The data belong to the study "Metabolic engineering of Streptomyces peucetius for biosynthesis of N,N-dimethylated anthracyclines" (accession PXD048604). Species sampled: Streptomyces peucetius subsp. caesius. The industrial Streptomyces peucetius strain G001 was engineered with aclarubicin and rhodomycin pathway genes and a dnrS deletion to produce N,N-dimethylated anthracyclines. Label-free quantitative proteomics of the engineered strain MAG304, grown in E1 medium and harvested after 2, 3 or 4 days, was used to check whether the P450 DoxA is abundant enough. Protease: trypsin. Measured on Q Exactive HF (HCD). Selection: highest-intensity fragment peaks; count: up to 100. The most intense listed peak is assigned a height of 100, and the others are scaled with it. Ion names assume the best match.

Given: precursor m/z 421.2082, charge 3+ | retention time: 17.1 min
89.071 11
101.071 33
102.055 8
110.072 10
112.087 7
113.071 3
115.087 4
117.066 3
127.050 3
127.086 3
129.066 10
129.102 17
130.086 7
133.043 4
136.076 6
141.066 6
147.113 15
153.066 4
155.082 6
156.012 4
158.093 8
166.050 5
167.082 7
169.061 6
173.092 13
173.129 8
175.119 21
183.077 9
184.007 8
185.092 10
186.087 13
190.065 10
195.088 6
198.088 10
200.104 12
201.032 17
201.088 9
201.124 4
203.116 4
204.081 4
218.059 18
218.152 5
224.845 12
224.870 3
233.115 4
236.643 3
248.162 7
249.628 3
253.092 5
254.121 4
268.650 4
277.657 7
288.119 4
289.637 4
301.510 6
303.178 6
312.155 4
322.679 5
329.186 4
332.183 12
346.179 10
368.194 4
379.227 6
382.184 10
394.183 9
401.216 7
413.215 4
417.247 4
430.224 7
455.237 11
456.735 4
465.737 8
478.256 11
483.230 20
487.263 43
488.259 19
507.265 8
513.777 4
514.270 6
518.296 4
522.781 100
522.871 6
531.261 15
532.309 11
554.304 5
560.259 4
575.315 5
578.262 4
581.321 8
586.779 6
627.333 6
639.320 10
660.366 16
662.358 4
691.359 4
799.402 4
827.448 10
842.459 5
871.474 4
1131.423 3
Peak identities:
- y1, 175.119
- y3, 303.178
- y5, 488.259
- y6(2+), 322.679
- y7(2+), 379.227
- y9(2+), 487.263
- y10(2+), 522.781
- b2, 218.059
- y1-NH3, 158.093
- y6-NH3, 627.333
- y8-NH3, 827.448
- y9-H2O(2+), 478.256
- y10-H2O(2+), 513.777
- y10-NH3(2+), 514.270
- a2, 190.065
- AES internal, 288.119
- immonium Q, 101.071
- immonium E, 102.055
- immonium R-NH3, 112.087
- immonium C(cam), 133.043
Top candidate: GC[Carbamidomethyl]AESLRGQGAR
Est. probability: 0.99
Close rivals: none close
Modified residues: carbamidomethylation on C2; Elemental formula: C48H84N20O18S; Monoisotopic mass: 1260.5993 Da; Precursor mass error: +2.7 ppm; Backbone bonds with an ion: 7 of 11; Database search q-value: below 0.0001; Protein match: Adenosylhomocysteinase (ahcY, A0ABY6I9L0); Location: 279-290; Taxon: Streptomyces peucetius; Order taken from the database: G1-C2, E4-S5, G8-Q9, G10-A11